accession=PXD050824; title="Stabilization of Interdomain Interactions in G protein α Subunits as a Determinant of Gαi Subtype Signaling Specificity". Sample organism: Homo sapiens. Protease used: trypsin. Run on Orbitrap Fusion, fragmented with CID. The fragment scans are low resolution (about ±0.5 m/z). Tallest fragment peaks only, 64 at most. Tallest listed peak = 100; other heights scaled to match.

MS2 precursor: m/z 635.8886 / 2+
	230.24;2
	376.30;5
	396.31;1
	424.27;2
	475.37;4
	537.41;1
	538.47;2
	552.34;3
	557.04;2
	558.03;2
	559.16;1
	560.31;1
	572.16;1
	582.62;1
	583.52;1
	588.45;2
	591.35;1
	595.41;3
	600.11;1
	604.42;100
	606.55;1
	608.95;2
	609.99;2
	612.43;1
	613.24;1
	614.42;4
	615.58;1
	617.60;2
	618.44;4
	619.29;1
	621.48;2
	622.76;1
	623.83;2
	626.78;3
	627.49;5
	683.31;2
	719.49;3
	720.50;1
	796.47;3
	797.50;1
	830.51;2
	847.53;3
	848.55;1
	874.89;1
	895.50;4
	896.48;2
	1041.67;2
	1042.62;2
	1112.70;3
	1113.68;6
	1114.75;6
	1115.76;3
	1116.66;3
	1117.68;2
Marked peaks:
- 376.30: y1 +K(+229.16)
- 475.37: y2 +V
- 588.45: y3 +L
- 719.49: y4 +M
- 847.53: y5 +Q
- 424.27: b2 +(+229.16)-GH
- 552.34: b3 +Q
- 683.31: b4 +M
- 796.47: b5 +L
- 895.50: b6 +V
- 720.50: y4 M+1
- 797.50: b5 M+1
- 848.55: y5 M+1
- 896.48: b6 M+1
Leading candidate: (+229.16)-GHQMLVK(+229.16), probability 0.90
PTMs: a TMT 6/10/11-plex tag on the N-terminus and a TMT 6/10/11-plex tag on K7
Monoisotopic mass: 1269.7633 Da
Precursor error: -0.5 ppm
Backbone bonds with an ion: 5 of 6
Species: Homo sapiens
Measured neutral mass: 1269.763 Da